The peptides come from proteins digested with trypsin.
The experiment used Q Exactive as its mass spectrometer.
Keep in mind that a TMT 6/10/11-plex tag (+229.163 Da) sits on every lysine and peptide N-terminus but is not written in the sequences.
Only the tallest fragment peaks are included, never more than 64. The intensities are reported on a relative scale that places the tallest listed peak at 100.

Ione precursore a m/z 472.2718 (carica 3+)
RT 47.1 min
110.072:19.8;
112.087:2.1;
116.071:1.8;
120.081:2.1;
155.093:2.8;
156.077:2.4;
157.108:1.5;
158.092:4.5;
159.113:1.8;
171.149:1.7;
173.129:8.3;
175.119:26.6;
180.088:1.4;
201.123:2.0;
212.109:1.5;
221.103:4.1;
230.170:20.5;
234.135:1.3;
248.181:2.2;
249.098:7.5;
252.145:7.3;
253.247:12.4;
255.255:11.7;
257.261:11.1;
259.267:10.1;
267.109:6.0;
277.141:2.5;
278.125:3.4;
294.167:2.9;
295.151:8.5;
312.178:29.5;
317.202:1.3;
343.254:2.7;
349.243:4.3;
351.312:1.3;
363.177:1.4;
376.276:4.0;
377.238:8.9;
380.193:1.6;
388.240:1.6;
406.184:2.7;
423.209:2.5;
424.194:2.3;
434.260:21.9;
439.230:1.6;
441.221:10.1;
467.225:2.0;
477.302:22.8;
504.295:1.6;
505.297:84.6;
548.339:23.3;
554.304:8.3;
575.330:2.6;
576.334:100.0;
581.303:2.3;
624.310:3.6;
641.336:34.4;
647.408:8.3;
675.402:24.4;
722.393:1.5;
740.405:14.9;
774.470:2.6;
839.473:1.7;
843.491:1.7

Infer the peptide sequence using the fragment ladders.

Neutral mass 1413.794 Da (precursor m/z 472.2718, 3+).

y series from the C-terminal end, starting value H2O + H+ (19.018):
y1 175.119: +156.101 = R
y2 312.178: +137.059 = H
y3 441.221: +129.043 = E
y4 554.304: +113.083 = L/I
y5 641.336: +87.032 = S
y6 740.405: +99.069 = V
y7 839.473: +99.068 = V
Gap between the last y ion and the whole peptide (MH+): 575.33 = residues left unassigned

The b series goes from the N-terminus, and its starting value is a proton (1.007):
b1 377.238: +376.231 = F with the terminal +229.16
b2 434.260: +57.022 = G
b3 505.297: +71.037 = A
b4 576.334: +71.037 = A
b5 675.402: +99.068 = V
b6 774.470: +99.068 = V

The peptide assignment is FGAAVVSLEHR, for which the calculated mass is 1413.793 Da. The masses do not tell L from I, so that choice is not read from the ladders.

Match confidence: secure
Peak labels: 110.07 is imm H; 112.09 is imm R-NH3; 120.08 is imm F; 157.11 is y1-H2O; 158.09 is y1-NH3; 173.13 is internal SL-CO; 175.12 is y1; 201.12 is internal SL; 212.11 is y3-H2O²⁺; 230.17 is tag ion; 249.10 is internal EH-H2O; 267.11 is internal EH; 294.17 is y2-H2O; 295.15 is y2-NH3; 312.18 is y2; 349.24 is a1; 377.24 is b1; 380.19 is internal LEH; 423.21 is y3-H2O; 424.19 is y3-NH3; 434.26 is b2; 441.22 is y3; 467.23 is internal SLEH; 477.30 is a3; 505.30 is b3; 548.34 is a4; 554.30 is y4; 576.33 is b4; 624.31 is y5-NH3; 641.34 is y5; 647.41 is a5; 675.40 is b5; 722.39 is y6-H2O; 740.41 is y6; 774.47 is b6; 839.47 is y7; 843.49 is b7-H2O